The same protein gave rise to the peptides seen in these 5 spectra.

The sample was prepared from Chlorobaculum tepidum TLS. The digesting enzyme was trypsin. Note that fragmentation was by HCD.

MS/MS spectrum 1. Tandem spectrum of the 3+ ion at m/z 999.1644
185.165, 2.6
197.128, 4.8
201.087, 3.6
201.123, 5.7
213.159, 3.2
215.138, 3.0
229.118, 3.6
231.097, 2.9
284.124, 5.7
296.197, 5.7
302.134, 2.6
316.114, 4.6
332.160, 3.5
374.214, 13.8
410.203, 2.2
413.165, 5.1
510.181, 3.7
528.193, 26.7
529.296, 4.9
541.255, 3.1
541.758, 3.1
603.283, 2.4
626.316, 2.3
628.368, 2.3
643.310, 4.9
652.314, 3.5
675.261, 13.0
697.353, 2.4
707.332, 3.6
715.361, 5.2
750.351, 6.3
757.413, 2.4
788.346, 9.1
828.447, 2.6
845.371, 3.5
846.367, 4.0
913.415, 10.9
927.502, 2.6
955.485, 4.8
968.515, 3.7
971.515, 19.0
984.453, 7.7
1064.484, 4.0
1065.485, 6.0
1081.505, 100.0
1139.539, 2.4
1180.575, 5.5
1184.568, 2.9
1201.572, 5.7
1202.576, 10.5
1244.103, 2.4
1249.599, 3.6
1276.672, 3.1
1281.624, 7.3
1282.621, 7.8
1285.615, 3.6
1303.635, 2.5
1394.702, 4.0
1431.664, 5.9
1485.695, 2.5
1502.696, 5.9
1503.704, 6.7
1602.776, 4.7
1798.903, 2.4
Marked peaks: 374.21 y3 | 603.28 y5 | 750.35 y6 | 913.42 y7 | 984.45 y8 | 1081.51 y9 | 541.26 y9++ | 1180.58 y10 | 1281.62 y11 | 1394.70 y12 | 284.12 b3 | 413.17 b4 | 528.19 b5 | 675.26 b6 | 788.35 b7 | 845.37 b8 | 1201.57 b11 | 1431.66 b13 | 1502.70 b14 | 1064.48 y9-NH3 | 510.18 b5-H2O | 707.33 b13-H2O++ | 185.17 internal VI-CO | 197.13 internal VP | 201.09 internal AE | 201.12 internal VT | 213.16 internal VI | 215.14 internal IT | 231.10 internal TE | 302.13 internal TAE | 316.11 internal AED | 332.16 internal PAY | 541.76 y9++ isotope | 1282.62 y11 isotope | 1503.70 b14 isotope
Leading candidate: [Gln->pyro-Glu]-QTAEDFLGEKVTEAVITVPAYFNDAQR
Estimated confidence: 99%

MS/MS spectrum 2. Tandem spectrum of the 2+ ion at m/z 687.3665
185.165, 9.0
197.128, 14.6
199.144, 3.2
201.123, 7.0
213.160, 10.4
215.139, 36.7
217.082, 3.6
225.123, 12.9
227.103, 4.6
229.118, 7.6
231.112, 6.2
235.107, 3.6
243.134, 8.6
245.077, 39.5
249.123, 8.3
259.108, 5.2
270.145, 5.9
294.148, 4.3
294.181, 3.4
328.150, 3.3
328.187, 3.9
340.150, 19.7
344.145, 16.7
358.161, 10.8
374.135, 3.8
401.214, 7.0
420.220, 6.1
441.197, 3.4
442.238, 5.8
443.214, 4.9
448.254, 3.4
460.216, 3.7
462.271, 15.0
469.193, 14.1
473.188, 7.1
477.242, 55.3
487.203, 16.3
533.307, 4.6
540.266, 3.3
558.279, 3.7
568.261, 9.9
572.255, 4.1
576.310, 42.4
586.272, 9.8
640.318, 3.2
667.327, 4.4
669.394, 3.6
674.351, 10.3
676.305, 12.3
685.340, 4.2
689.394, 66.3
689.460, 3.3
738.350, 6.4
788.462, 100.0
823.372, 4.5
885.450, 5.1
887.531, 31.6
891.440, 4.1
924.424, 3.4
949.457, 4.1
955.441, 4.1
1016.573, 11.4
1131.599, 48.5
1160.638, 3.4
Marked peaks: 420.22 y4 | 477.24 y5 | 576.31 y6 | 689.39 y7 | 788.46 y8 | 887.53 y9 | 1016.57 y10 | 1131.60 y11 | 243.13 b2 | 358.16 b3 | 487.20 b4 | 586.27 b5 | 685.34 b6 | 460.22 y5-NH3 | 225.12 b2-H2O | 340.15 b3-H2O | 469.19 b4-H2O | 568.26 b5-H2O | 667.33 b6-H2O | 215.14 a2 | 558.28 a5 | 185.17 internal VL-CO | 199.14 internal VV | 201.12 internal ID-CO | 213.16 internal VL | 217.08 internal DE-CO | 229.12 internal ID | 245.08 internal DE | 328.19 internal EVV | 344.15 internal DEV | 443.21 internal DEVV
Leading candidate: EIDEVVLVGGSTR
Estimated confidence: 99%

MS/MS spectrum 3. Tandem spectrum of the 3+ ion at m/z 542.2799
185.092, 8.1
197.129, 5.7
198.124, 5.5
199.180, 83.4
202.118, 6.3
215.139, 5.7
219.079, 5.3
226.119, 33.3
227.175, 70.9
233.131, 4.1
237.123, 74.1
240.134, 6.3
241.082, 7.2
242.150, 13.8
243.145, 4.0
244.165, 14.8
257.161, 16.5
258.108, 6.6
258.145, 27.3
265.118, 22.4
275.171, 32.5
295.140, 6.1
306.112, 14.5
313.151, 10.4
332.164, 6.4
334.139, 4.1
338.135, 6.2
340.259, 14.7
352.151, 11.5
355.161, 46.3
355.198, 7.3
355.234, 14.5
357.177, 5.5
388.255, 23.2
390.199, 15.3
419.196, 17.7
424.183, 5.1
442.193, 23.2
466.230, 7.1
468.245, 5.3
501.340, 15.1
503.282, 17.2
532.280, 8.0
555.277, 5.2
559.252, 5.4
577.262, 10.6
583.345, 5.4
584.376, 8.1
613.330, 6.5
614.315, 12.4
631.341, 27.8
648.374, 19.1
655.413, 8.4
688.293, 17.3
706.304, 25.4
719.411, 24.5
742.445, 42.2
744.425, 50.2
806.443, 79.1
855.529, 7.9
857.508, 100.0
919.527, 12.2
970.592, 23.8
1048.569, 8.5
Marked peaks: 275.17 y2 | 388.26 y3 | 501.34 y4 | 648.37 y5 | 719.41 y6 | 806.44 y7 | 919.53 y8 | 1048.57 y9 | 265.12 b2 | 352.15 b3 | 577.26 b5 | 706.30 b6 | 257.16 y2-H2O | 258.15 y2-NH3 | 584.38 y5-CH4SO | 655.41 y6-CH4SO | 742.45 y7-CH4SO | 855.53 y8-CH4SO | 334.14 b3-H2O | 559.25 b5-H2O | 688.29 b6-H2O | 237.12 a2 | 295.14 internal SPQ-H2O | 306.11 internal SAM[Oxidation] | 313.15 internal SPQ | 332.16 internal AM[Oxidation]I | 355.16 internal PQE | 355.23 internal ILQ | 419.20 internal ISAM[Oxidation] | 442.19 internal SPQE | 468.25 internal PQEI | 555.28 internal PQEIS
Leading candidate: TYSPQEISAM[Oxidation]ILQK
Estimated confidence: 99%

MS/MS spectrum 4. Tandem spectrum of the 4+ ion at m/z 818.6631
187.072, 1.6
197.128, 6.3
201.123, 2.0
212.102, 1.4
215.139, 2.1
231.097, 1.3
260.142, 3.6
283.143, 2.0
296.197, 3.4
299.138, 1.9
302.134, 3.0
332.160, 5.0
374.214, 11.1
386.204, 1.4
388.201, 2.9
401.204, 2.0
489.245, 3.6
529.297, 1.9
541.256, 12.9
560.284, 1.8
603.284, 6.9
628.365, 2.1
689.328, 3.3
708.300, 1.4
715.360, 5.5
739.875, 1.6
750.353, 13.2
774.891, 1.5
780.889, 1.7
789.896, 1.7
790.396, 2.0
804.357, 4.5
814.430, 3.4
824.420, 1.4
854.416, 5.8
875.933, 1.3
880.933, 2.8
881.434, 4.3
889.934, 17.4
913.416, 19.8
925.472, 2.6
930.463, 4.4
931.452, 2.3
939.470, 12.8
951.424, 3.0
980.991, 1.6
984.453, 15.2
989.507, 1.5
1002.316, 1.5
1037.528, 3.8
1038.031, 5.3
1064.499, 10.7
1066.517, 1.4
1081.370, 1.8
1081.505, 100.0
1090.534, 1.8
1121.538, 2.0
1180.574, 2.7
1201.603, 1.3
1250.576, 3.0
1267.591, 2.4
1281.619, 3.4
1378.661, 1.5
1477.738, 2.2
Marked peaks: 374.21 y3 | 603.28 y5 | 750.35 y6 | 913.42 y7 | 984.45 y8 | 1081.51 y9 | 541.26 y9++ | 1180.57 y10 | 1281.62 y11 | 260.14 b2 | 388.20 b3 | 489.25 b4 | 560.28 b5 | 689.33 b6 | 804.36 b7 | 951.42 b8 | 1064.50 b9 | 1121.54 b10 | 1250.58 b11 | 1378.66 b12 | 1477.74 b13 | 789.90 b14++ | 854.42 b15++ | 889.93 b16++ | 939.47 b17++ | 780.89 b14-H2O++ | 880.93 b16-H2O++ | 930.46 b17-H2O++ | 1037.53 b19-H2O++ | 1038.03 b19-NH3++ | 187.07 internal GE | 197.13 internal VP | 201.12 internal VT | 215.14 internal IT | 231.10 internal TE | 302.13 internal TAE | 332.16 internal PAY | 401.20 internal VTEA | 708.30 internal PAYFND | 790.40 b14++ isotope | 881.43 b16-H2O++ isotope
Leading candidate: MKQTAEDFLGEKVTEAVITVPAYFNDAQR
Estimated confidence: 99%

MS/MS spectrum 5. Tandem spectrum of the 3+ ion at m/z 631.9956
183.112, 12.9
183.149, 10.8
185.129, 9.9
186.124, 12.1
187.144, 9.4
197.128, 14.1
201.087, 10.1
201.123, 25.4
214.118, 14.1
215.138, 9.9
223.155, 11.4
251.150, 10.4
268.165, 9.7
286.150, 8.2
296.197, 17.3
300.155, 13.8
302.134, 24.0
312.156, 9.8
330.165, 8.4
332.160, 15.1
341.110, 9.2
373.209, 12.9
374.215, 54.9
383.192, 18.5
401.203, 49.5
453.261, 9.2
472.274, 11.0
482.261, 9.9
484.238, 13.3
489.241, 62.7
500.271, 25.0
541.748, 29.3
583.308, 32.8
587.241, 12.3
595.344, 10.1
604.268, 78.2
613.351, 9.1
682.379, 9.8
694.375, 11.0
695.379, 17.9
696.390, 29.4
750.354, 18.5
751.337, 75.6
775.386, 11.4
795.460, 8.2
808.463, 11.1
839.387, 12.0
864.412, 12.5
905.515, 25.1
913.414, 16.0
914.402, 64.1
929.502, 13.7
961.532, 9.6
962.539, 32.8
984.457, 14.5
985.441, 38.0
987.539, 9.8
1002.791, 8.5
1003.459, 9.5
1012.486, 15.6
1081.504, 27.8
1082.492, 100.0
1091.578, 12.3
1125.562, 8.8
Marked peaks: 374.22 y3 | 489.24 y4 | 750.35 y6 | 913.41 y7 | 984.46 y8 | 1081.50 y9 | 201.12 b2 | 330.17 b3 | 401.20 b4 | 500.27 b5 | 613.35 b6 | 286.15 y2-NH3 | 183.11 b2-H2O | 312.16 b3-H2O | 383.19 b4-H2O | 482.26 b5-H2O | 595.34 b6-H2O | 696.39 b7-H2O | 795.46 b8-H2O | 373.21 a4 | 472.27 a5 | 268.17 internal VPA | 300.16 internal EAV | 302.13 internal TEA | 332.16 internal PAY
Leading candidate: VTEAVITVPAYFNDAQR
Estimated confidence: 99%

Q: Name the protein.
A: Chaperone protein DnaK (dnaK, Q8KEP3).

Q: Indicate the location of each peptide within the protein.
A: TYSPQEISAMILQK (106-119), MKQTAEDFLGEKVTEAVITVPAYFNDAQR (120-148), QTAEDFLGEKVTEAVITVPAYFNDAQR (122-148), VTEAVITVPAYFNDAQR (132-148), EIDEVVLVGGSTR (326-338).

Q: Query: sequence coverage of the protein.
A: 56 of 633 residues; coverage 9%.